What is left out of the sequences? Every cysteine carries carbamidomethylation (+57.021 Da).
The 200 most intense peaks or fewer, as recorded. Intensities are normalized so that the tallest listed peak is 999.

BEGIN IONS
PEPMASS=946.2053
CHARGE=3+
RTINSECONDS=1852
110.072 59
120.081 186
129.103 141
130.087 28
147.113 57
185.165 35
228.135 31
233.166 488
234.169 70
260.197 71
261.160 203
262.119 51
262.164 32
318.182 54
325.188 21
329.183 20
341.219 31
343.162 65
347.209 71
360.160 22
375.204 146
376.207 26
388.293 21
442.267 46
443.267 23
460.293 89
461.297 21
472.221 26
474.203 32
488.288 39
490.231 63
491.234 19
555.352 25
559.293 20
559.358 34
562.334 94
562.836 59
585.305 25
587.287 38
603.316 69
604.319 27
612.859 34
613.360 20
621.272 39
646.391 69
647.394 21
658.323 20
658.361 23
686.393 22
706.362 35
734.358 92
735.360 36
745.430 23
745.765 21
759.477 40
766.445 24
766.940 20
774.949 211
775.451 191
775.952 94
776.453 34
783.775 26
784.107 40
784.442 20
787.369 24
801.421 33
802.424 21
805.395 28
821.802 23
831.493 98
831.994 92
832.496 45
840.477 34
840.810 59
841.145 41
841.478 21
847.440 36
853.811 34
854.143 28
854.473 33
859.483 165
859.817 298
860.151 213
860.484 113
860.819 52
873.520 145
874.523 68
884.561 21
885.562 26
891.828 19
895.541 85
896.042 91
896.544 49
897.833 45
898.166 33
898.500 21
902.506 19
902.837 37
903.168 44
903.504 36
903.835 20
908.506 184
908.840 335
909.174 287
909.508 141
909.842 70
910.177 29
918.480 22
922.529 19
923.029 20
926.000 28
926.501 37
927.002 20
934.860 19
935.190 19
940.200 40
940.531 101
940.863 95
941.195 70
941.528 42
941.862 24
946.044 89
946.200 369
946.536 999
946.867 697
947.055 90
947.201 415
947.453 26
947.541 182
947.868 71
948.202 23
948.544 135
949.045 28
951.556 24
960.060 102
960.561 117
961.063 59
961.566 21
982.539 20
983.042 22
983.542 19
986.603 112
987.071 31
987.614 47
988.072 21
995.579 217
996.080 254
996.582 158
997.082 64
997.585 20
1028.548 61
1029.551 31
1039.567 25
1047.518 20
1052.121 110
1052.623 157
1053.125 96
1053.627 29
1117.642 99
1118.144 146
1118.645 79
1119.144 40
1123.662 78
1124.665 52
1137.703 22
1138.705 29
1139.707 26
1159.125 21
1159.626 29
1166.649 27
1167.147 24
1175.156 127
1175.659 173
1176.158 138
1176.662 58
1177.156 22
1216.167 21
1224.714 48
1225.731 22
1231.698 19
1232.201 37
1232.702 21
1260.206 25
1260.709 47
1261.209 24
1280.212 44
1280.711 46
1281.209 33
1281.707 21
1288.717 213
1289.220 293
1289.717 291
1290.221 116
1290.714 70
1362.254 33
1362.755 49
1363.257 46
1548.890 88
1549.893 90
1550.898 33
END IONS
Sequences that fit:
1. IFGGLDMLAEKLPNLTHLNLSGNKLK	99%
Modifications: none | Explained intensity: 78% | Backbone bonds with an ion: 22 of 25 | Source protein: Acidic leucine-rich nuclear phosphoprotein 32 family member B (ANP32B, Q92688) | Protein's organism: Homo sapiens | Measured neutral mass: 2835.594 Da | Order taken from the database: P13-L15, G22-N23
Assignments: [(110.072, "imm. H"), (120.081, "imm. F"), (129.103, "y1-18"), (130.087, "y1-17"), (147.113, "y1"), (228.135, "int. NL"), (233.166, "a2"), (234.169, "a2 isotope"), (260.197, "y2"), (261.160, "b2"), (262.119, "int. FGG"), (262.164, "b2 isotope"), (318.182, "b3"), (325.188, "int. LPN"), (329.183, "int. AEK"), (341.219, "int. LNL"), (343.162, "int. GGLD"), (347.209, "a4"), (360.160, "int. LDM"), (375.204, "b4"), (376.207, "b4 isotope"), (388.293, "y3"), (442.267, "int. LAEK"), (443.267, "int. LAEK isotope"), (460.293, "a5"), (461.297, "a5 isotope"), (488.288, "b5"), (559.358, "y5"), (562.334, "y10^2+"), (562.836, "y10^2+ isotope"), (585.305, "b6-18"), (603.316, "b6"), (604.319, "b6 isotope"), (612.859, "y11^2+"), (613.360, "y11^2+ isotope"), (646.391, "y6"), (647.394, "y6 isotope"), (706.362, "a7"), (734.358, "b7"), (735.360, "b7 isotope"), (759.477, "y7"), (774.949, "y14^2+"), (775.451, "y14^2+ isotope"), (775.952, "y14^2+ 2nd isotope"), (776.453, "y14^2+ 3rd isotope"), (831.493, "y15^2+"), (831.994, "y15^2+ isotope"), (832.496, "y15^2+ 2nd isotope"), (840.477, "y23^3+"), (840.810, "y23^3+ isotope"), (841.145, "y23^3+ 2nd isotope"), (841.478, "y23^3+ 3rd isotope"), (847.440, "b8"), (859.483, "y24^3+"), (859.817, "y24^3+ isotope"), (860.151, "y24^3+ 2nd isotope"), (860.484, "y24^3+ 3rd isotope"), (873.520, "y8"), (874.523, "y8 isotope"), (895.541, "y16^2+"), (896.042, "y16^2+ isotope"), (896.544, "y16^2+ 2nd isotope"), (908.506, "y25^3+"), (908.840, "y25^3+ isotope"), (909.174, "y25^3+ 2nd isotope"), (909.508, "y25^3+ 3rd isotope"), (918.480, "b9"), (926.000, "b17^2+"), (926.501, "b17^2+ isotope"), (927.002, "b17^2+ 2nd isotope"), (940.200, "prec-18^3+"), (940.531, "prec-17^3+"), (940.863, "prec-17^3+ isotope"), (941.195, "prec-17^3+ 2nd isotope"), (941.528, "prec-17^3+ 3rd isotope"), (946.200, "prec^3+"), (946.536, "prec^3+ isotope"), (946.867, "prec^3+ 2nd isotope"), (947.201, "prec^3+ 3rd isotope"), (951.556, "y17-17^2+"), (960.060, "y17^2+"), (960.561, "y17^2+ isotope"), (961.063, "y17^2+ 2nd isotope"), (961.566, "y17^2+ 3rd isotope"), (982.539, "b18^2+"), (983.042, "b18^2+ isotope"), (983.542, "b18^2+ 2nd isotope"), (986.603, "y9"), (987.071, "y18-17^2+"), (987.614, "y9 isotope"), (995.579, "y18^2+"), (996.080, "y18^2+ isotope"), (996.582, "y18^2+ 2nd isotope"), (997.082, "y18^2+ 3rd isotope"), (1039.567, "b19^2+"), (1047.518, "b10"), (1052.121, "y19^2+"), (1052.623, "y19^2+ isotope"), (1053.125, "y19^2+ 2nd isotope"), (1053.627, "y19^2+ 3rd isotope"), (1117.642, "y20^2+"), (1118.144, "y20^2+ isotope"), (1118.645, "y20^2+ 2nd isotope"), (1119.144, "y20^2+ 3rd isotope"), (1123.662, "y10"), (1124.665, "y10 isotope"), (1159.125, "b22-18^2+"), (1159.626, "b22-18^2+ isotope"), (1166.649, "y21-17^2+"), (1167.147, "y21-17^2+ isotope"), (1175.156, "y21^2+"), (1175.659, "y21^2+ isotope"), (1176.158, "y21^2+ 2nd isotope"), (1176.662, "y21^2+ 3rd isotope"), (1224.714, "y11"), (1231.698, "y22^2+"), (1232.201, "y22^2+ isotope"), (1232.702, "y22^2+ 2nd isotope"), (1260.206, "y23^2+"), (1260.709, "y23^2+ isotope"), (1261.209, "y23^2+ 2nd isotope"), (1362.254, "y25^2+"), (1362.755, "y25^2+ isotope"), (1363.257, "y25^2+ 2nd isotope"), (1548.890, "y14"), (1549.893, "y14 isotope"), (1550.898, "y14 2nd isotope")]

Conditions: This one is from Homo sapiens. Sample details: clinical group: histologically normal; time: fetal; material: ovary; extract: basic reversed-phase peptide fractionation; method: basic reversed-phase fractionation, LTQ Orbitrap Velos; fraction: 03. Digested with trypsin. Fragmentation technique: HCD.